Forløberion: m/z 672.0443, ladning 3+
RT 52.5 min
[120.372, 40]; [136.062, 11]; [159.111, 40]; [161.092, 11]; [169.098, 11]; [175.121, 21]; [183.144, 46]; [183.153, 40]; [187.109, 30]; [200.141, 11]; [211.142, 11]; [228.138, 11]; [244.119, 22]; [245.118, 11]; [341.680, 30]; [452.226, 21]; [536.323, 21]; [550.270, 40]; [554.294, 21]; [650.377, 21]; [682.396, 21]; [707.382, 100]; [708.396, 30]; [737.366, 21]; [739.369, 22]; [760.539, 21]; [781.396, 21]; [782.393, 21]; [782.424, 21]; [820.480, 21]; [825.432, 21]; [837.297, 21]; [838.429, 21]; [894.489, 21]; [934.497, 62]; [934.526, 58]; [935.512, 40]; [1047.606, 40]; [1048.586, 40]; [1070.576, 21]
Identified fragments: {"a2": 159.11, "b2-H2O": 169.10, "y1": 175.12, "b2": 187.11, "y4": 536.32, "internal PIASGQ": 554.29, "y5": 650.38, "y6": 707.38, "y6 isotope": 708.40, "y7": 820.48, "y8": 934.50, "y8 isotope": 935.51, "y9": 1047.61}
Best hit: SVPIASGQQVLNIGNYVVR, probability 90%
Modified residues: none
Molecular formula: C89H148N26O27
Error: +5.1 ppm
Share of listed intensity explained: 41%
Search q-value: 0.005
Observed mass: 2013.111 Da
Residues the ladder does not order: S1-V2, P3-V10, Y16-V18

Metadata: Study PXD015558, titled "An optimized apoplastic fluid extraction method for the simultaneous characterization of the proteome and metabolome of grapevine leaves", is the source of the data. organism=Vitis vinifera. Sample details: material: leaf apoplastic fluid; extract: apoplastic proteins, methanol/ammonium acetate precipitated, in-gel trypsin digest. The protein sample was treated with trypsin for digestion. The mass spectrometer was TripleTOF 6600.